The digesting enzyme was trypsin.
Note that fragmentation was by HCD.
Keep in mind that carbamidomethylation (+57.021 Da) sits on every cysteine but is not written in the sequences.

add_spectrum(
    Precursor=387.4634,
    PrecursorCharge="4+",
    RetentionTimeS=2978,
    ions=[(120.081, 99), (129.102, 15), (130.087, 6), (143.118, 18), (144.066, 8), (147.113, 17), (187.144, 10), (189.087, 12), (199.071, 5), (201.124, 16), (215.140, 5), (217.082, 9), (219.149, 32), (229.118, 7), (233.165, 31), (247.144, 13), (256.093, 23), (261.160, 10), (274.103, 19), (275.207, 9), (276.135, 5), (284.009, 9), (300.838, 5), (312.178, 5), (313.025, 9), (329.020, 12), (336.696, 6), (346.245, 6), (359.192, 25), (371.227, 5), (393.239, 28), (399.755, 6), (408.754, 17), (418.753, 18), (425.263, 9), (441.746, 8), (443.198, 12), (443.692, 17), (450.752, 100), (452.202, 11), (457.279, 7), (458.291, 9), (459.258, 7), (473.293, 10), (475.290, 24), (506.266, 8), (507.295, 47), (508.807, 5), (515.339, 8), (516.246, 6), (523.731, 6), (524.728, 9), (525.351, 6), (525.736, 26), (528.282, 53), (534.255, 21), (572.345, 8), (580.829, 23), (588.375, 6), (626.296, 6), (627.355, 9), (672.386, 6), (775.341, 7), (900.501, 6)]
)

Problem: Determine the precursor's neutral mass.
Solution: By the relation M = (m/z − 1.00728) × 4, M is 1545.824 Da.

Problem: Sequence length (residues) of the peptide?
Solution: It contains 13 residues.

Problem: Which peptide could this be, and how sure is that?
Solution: DTGIFLDLM[+15.9949]HLKK 0.99

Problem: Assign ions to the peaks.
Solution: imm F 120.081, y1-H2O 129.102, y1-NH3 130.087, y1 147.113, a2 189.087, b2-H2O 199.071, internal-LD-CO 201.124, b2 217.082, internal-LD 229.118, internal-IF-CO 233.165, b3-H2O 256.093, internal-IF 261.160, b3 274.103, y2 275.207, y7^3 300.838, y5^2 336.696, y6^2 393.239, y7-CH4SO^2 418.753, y7-H2O^2 441.746, y7^2 450.752, y8^2 507.295, b5-H2O 516.246, y4 525.351, b5 534.255, y9^2 580.829, y5 672.386, y7 900.501
Likely also present: TLFPLIEAKK, charge 3, m/z 387.24; its peaks: b2 215.140, y3 346.245, b4 459.258, y4 475.290, b5 572.345, y5 588.375